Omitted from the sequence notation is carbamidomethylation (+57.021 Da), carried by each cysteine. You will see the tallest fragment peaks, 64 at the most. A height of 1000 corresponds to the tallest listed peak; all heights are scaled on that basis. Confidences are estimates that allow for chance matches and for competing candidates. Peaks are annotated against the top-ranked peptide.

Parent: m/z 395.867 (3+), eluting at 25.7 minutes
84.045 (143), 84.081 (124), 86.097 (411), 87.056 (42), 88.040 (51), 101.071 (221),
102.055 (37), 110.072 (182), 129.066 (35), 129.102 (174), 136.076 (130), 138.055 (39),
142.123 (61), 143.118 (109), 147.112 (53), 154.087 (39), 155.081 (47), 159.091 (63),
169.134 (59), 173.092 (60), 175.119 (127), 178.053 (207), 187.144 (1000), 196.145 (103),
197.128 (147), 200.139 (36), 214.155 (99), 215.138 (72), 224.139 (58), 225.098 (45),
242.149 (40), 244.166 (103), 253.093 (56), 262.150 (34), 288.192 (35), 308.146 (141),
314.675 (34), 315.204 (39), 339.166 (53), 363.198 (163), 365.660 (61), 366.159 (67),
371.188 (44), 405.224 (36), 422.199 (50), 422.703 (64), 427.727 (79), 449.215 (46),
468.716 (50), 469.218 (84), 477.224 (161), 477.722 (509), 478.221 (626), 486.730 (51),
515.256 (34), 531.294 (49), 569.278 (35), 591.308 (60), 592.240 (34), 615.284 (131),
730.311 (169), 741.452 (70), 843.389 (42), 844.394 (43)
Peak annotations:
175.12	y1
262.15	y2
363.20	y3
478.22	y4
615.28	y5
308.15	y5++
730.31	y6
365.66	y6++
843.39	y7
422.20	y7++
215.14	b2
477.22	y8-H2O++
477.72	y8-NH3++
197.13	b2-H2O
187.14	a2
315.20	a3
214.16	int. IQ-CO
225.10	int. DH-CO
242.15	int. IQ
253.09	int. DH
84.05	Imm-Q-NH3
86.10	Imm-L/I
88.04	Imm-D
101.07	Imm-Q
110.07	Imm-H
844.39	y7 iso1
Rank 1: TIQLDHDTSR [almost certain]
Monoisotopic mass: 1184.5786 Da | Bonds covered: 8 of 9 | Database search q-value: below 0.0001 | Protein: Pyruvate dehydrogenase (RAM_23065, A0A9R0U9W6)

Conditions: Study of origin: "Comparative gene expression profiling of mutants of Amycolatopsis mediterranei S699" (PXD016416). The material is from Amycolatopsis mediterranei S699. Conditions of this sample: material: cells. Digestion protease: trypsin. The data come from Q Exactive.